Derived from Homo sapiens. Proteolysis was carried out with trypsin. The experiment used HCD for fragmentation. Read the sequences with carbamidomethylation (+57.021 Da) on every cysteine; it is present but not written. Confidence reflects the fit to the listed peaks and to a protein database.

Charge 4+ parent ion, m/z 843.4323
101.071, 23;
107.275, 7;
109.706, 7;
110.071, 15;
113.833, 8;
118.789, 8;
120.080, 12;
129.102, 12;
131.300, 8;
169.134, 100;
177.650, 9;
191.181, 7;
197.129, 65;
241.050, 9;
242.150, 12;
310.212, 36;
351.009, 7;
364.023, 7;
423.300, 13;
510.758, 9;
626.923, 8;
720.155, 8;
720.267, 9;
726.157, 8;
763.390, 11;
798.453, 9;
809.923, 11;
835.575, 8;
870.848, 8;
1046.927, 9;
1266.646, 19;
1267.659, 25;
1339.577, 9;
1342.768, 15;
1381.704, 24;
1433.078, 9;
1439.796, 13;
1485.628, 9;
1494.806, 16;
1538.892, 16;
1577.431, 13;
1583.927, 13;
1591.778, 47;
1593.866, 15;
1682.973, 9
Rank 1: PVLLFLTHGESSTGVLQPLDGFGELCHRYK
Certainty: 60%
Other contenders: another sequence or form - 40%
Measured neutral mass: 3369.700 Da
Marked peaks: 169.13 a2, 197.13 b2, 1591.78 y13, 310.21 b3, 101.07 Imm-Q, 110.07 Imm-H, 423.30 b4, 120.08 Imm-F, 129.10 y1-H2O, 242.15 internal-LQ